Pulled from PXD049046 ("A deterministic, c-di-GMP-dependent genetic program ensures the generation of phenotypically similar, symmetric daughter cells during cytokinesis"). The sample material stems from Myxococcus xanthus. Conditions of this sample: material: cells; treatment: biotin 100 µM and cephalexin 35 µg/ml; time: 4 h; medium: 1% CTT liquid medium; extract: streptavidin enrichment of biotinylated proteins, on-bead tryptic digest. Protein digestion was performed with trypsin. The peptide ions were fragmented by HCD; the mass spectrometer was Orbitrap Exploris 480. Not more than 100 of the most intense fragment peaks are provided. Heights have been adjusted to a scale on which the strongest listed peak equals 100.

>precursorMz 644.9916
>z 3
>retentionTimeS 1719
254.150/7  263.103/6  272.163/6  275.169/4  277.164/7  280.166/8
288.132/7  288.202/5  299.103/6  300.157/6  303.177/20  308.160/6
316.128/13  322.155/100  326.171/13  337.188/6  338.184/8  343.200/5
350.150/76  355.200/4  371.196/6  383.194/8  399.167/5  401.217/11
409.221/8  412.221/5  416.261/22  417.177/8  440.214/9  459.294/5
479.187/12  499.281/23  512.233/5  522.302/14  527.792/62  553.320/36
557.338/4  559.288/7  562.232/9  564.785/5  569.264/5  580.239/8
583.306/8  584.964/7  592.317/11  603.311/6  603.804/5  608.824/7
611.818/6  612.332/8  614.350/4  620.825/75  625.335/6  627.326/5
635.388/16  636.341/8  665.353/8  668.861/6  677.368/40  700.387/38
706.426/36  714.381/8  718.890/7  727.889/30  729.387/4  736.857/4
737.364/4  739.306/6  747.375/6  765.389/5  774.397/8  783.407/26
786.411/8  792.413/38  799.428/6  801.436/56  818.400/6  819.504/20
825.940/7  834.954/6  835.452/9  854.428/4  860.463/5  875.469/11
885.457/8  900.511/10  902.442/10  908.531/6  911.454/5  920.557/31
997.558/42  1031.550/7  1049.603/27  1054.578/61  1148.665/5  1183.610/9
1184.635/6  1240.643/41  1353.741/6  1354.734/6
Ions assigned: y2 = 303.177, y3 = 416.261, y4 = 553.320, y4²⁺ = 277.164, y5 = 700.387, y6 = 801.436, y6²⁺ = 401.217, y7 = 900.511, y8 = 997.558, y8²⁺ = 499.281, y9 = 1054.578, y9²⁺ = 527.792, y10 = 1183.610, y10²⁺ = 592.317, y11 = 1240.643, y11²⁺ = 620.825, y12²⁺ = 677.368, y13²⁺ = 727.889, y14²⁺ = 792.413, y15²⁺ = 885.457, b2 = 350.150, b4 = 580.239, y10-H2O²⁺ = 583.306, y11-H2O²⁺ = 611.818, y13-H2O²⁺ = 718.890, y14-H2O²⁺ = 783.407, b4-H2O = 562.232, a2 = 322.155, internal GPV = 254.150, internal WE-CO = 288.132, internal LGE = 300.157, internal WE = 316.128, internal GPVT = 355.200, internal EGPV = 383.194, internal WET-H2O = 399.167, internal WET = 417.177
Sequence: YWETLGEGPVTFHLQR (99%)
Chemical formula: C90H129N23O25
Monoisotopic mass: 1931.9530 Da
Intensity explained: 65%
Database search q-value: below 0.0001
Organism: Myxococcus xanthus
Observed mass: 1931.953 Da
Residues the ladder does not order: Q15-R16
Looks chimeric with: AAVETLAIIAYR/2 at m/z 645.87, with y2 = 338.184, y3 = 409.221, y4 = 522.302, y5 = 635.388, y6 = 706.426, y7 = 819.504, y8 = 920.557, y9 = 1049.603, y10 = 1148.665